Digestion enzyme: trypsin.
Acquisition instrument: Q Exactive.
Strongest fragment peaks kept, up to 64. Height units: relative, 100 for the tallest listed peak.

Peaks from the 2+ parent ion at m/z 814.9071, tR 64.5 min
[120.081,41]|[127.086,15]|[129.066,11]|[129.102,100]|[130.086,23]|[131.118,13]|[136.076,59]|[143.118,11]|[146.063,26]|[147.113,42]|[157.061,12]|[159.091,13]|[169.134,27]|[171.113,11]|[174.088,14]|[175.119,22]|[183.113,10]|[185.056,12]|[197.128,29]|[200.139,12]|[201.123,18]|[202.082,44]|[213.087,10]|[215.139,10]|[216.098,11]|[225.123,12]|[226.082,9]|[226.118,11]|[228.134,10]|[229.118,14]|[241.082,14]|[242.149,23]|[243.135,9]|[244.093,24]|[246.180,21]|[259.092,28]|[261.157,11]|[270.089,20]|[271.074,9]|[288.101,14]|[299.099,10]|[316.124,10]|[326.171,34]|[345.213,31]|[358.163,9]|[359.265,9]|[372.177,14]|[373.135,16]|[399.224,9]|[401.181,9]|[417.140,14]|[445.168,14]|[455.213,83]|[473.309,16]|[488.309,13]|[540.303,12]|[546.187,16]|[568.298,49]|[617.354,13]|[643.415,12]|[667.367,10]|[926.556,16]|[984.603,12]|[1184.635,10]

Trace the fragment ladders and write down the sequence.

The precursor ion at m/z 814.9071 carries charge 2+, so its neutral mass is 1627.800 Da.

y ladder as read from the C-terminus, with water plus a proton (19.018) as the base:
y1 147.113: +128.095 = K
y2 246.180: +99.067 = V
y3 359.265: +113.085 = L/I
y4 488.309: +129.044 = E
y5 617.354: +129.045 = E
y(n) 926.556: +309.202 = an unassigned stretch
y(n) 1184.635: +258.079 = a mass that would fit E + E
Intact peptide (MH+) less the final y ion: 444.17 = an unassigned stretch

The b series is read from the N-terminus and starts from a proton (1.007):
b2 202.082: +201.075 = possibly N + S (order not shown)
b3 316.124: +114.042 = N
b4 445.168: +129.044 = E

From these steps alone: [201.075]NE[258.079][309.202]EELVK. L = Leu or Ile.

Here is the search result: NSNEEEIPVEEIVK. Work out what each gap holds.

Gap 201.075 -> NS (201.075)
Gap 258.079 -> EE (258.085)
Gap 309.202 -> IPV (309.205)
Peptide mass: 1627.794 Da (calculated).

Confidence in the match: very high, 99%
Ion assignments: 129.102 [y1-18] | 130.086 [y1-17] | 147.113 [y1] | 174.088 [a2] | 185.056 [b2-17] | 202.082 [b2] | 246.180 [y2] | 299.099 [b3-17] | 316.124 [b3] | 359.265 [y3] | 445.168 [b4] | 488.309 [y4] | 617.354 [y5] | 926.556 [y8] | 1184.635 [y10]